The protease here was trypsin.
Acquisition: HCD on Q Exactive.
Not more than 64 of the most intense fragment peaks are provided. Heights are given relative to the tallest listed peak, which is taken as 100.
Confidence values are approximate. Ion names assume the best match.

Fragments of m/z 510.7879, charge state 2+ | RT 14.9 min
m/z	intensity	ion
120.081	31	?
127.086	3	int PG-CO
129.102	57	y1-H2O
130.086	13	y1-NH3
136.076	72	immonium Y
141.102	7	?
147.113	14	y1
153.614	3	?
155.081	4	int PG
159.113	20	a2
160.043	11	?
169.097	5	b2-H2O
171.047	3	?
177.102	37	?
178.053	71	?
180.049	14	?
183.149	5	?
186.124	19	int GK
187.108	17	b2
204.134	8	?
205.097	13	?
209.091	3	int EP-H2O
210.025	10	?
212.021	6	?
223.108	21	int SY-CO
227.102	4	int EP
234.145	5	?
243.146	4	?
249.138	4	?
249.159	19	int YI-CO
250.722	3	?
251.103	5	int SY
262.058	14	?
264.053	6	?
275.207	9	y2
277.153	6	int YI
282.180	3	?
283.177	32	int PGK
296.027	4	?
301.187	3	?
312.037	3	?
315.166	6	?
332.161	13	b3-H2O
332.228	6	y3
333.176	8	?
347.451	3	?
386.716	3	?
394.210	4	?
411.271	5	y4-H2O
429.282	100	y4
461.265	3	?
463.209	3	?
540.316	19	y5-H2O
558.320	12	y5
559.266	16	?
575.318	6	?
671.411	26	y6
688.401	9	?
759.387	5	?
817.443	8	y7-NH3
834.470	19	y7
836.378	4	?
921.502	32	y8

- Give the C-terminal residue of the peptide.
  Lysine (K)

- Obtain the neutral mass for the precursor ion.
  Neutral mass: 1019.561 Da; formula: (m/z − 1.00728) × 2.

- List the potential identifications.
  VSYIEPGKK [0.99]

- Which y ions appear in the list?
  y1, y2, y3, y4, y5, y6, y7 and y8.

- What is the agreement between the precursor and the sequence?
  From the calculated m/z, 510.7898, an error of -3.8 ppm follows.

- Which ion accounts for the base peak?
  At m/z 429.282 the ion is y4, which denotes the last 4 residues (PGKK), charge 1+.